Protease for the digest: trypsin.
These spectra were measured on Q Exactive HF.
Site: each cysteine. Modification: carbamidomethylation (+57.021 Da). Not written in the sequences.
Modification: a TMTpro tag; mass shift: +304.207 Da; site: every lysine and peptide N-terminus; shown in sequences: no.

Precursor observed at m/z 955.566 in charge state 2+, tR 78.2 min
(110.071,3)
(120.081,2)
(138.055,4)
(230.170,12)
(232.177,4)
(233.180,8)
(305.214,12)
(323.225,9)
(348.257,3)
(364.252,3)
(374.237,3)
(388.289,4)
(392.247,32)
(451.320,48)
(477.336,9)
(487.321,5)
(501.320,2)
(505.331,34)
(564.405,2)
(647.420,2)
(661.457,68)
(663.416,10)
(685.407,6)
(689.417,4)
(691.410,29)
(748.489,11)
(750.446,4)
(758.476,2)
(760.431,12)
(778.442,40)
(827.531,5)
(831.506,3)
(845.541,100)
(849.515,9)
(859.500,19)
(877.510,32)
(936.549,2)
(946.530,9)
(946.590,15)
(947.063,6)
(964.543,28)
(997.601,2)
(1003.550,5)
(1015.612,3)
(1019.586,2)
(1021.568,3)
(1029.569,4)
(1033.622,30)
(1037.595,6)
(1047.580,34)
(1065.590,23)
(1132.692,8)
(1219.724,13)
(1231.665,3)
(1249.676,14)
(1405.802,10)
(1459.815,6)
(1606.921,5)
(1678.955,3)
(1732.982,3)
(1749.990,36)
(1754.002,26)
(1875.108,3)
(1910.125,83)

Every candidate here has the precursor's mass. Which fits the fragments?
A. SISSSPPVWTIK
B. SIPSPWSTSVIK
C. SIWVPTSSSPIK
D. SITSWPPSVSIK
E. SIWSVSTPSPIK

Which one? E, SIWSVSTPSPIK. Count the b and y ions that match: 6 for A, 7 for B, 11 for C, 6 for D and 19 for E.

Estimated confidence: 99%
Assignments: 305.21 [intact tag], 364.25 [a1+], 392.25 [b1+], 451.32 [y1+], 477.34 [a2+], 487.32 [b2-H2O+], 505.33 [b2+], 564.41 [y2+], 661.46 [y3+], 663.42 [a3+], 691.41 [b3+], 748.49 [y4+], 750.45 [a4+], 760.43 [b4-H2O+], 778.44 [b4+], 827.53 [y5-H2O+], 845.54 [y5+], 849.52 [a5+], 859.50 [b5-H2O+], 877.51 [b5+], 936.55 [a6+], 946.53 [b6-H2O+], 946.59 [y6+], 964.54 [b6+], 1015.61 [y7-H2O+], 1033.62 [y7+], 1037.60 [a7+], 1047.58 [b7-H2O+], 1065.59 [b7+], 1132.69 [y8+], 1219.72 [y9+], 1231.67 [b9-H2O+], 1249.68 [b9+], 1405.80 [y10+], 1459.82 [b11+], 1910.13 [p+]